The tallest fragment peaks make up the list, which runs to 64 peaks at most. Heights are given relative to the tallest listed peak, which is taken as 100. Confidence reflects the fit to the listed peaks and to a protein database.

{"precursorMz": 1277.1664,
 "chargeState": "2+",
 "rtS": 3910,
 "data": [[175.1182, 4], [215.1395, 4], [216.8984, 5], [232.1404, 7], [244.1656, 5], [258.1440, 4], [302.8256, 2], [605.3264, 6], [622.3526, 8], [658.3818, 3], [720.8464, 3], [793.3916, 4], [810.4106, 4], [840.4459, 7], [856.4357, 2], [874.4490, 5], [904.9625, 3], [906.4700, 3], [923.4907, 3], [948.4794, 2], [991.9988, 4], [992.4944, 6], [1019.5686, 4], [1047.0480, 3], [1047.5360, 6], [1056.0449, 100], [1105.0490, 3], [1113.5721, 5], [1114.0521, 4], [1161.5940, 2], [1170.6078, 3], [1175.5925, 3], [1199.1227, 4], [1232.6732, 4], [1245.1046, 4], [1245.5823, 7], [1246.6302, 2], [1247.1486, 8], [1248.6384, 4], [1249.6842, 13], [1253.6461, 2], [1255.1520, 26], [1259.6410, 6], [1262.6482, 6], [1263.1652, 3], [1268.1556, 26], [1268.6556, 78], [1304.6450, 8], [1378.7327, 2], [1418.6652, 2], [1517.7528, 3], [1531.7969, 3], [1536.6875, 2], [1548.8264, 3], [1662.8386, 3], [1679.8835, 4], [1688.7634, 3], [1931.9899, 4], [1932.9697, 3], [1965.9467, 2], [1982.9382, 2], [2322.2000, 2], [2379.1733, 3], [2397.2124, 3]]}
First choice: TIIDKSSEMGIENVILGMPHRGR
Confidence: firm
Formula: C108H185N33O34S2; Theoretical neutral mass: 2552.3203 Da; Error: -0.8 ppm; Matched intensity: 76%; Protein's organism: Mus musculus
Ions assigned:
- 175.1182: y_1
- 232.1404: y_2
- 622.3526: y_5
- 810.4106: y_7
- 923.4907: y_8
- 1249.6842: y_11
- 1378.7327: y_12
- 1548.8264: y_14
- 1679.8835: y_15
- 840.4459: y_15 2+
- 904.9625: y_16 2+
- 948.4794: y_17 2+
- 991.9988: y_18 2+
- 1056.0449: y_19 2+
- 1113.5721: y_20 2+
- 215.1395: b_2
- 658.3818: b_6
- 874.4490: b_8
- 1175.5925: b_11
- 1304.6450: b_12
- 1418.6652: b_13
- 1517.7528: b_14
- 1931.9899: b_18
- 2322.2000: b_21
- 1161.5940: b_21 2+
- 2379.1733: b_22
- 605.3264: y_5-NH3
- 793.3916: y_7-NH3
- 906.4700: y_8-NH3
- 1019.5686: y_9-NH3
- 1232.6732: y_11-NH3
- 1531.7969: y_14-NH3
- 1662.8386: y_15-NH3
- 1965.9467: y_18-NH3
- 1047.0480: y_19-H2O 2+
- 1047.5360: y_19-NH3 2+
- 1105.0490: y_20-NH3 2+
- 856.4357: b_8-H2O
- 1268.1556: precursor-H2O 2+
- 1268.6556: precursor-NH3 2+
- 992.4944: y_18 2+ isotope

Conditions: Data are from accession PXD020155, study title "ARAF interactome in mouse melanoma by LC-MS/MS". The sample comes from Mus musculus. Peptides were produced with trypsin as the protease. Fragment spectra were generated by HCD and measured on Q Exactive HF-X.